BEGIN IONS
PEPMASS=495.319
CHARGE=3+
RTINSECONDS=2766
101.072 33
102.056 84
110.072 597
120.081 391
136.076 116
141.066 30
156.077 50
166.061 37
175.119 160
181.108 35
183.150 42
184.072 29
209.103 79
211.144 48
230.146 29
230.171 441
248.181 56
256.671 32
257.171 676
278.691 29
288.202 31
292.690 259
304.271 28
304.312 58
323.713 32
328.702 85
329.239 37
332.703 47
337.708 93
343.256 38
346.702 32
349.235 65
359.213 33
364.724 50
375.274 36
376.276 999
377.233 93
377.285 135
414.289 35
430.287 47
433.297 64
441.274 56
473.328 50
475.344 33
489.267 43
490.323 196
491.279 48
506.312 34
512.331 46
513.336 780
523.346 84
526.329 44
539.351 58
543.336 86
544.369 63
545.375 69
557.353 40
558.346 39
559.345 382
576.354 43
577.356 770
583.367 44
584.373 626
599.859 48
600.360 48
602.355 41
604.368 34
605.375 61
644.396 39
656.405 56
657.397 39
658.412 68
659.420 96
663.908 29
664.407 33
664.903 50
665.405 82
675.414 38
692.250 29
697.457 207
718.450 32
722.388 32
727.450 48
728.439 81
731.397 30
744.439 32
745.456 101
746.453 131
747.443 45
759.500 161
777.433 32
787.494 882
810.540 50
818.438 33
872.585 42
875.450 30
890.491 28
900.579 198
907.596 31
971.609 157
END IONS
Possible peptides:
#1 (tmt)-FLSPLLAHK(tmt), 99%
Mods: a TMT 6/10/11-plex tag on the N-terminus and a TMT 6/10/11-plex tag on K9; Monoisotopic mass: 1482.9328 Da; Explained intensity: 67%; Backbone bonds with an ion: 7 of 8; Source protein: Ammonium transporter Rh type A (Rhag, Q7TNK7); Organism: Rattus norvegicus; Observed mass: 1482.935 Da
Matched peaks:
376.28 y1
513.34 y2
257.17 y2²⁺
584.37 y3
292.69 y3²⁺
697.46 y4
349.24 y4²⁺
810.54 y5
907.60 y6
490.32 b2
577.36 b3
787.49 b5
900.58 b6
971.61 b7
559.35 b3-H2O
759.50 a5
872.59 a6
181.11 internal AH-CO
183.15 internal PL-CO
209.10 internal AH
211.14 internal PL
110.07 immonium H
120.08 immonium F
230.17 cleaved tag

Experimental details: Organism of origin: Rattus norvegicus. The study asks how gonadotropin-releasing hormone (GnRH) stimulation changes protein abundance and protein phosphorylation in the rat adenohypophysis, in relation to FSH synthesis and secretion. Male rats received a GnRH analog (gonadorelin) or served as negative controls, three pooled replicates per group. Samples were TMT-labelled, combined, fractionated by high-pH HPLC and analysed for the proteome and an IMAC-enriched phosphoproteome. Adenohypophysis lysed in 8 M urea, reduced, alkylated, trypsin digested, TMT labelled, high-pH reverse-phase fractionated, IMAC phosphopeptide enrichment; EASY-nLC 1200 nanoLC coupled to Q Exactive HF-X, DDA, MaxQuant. Recorded for this sample: material: adenohypophysis; multiplexed conditions: negative control and GnRH (gonadorelin) treated. Peptides were generated by digestion with trypsin. MS/MS fragmentation: HCD.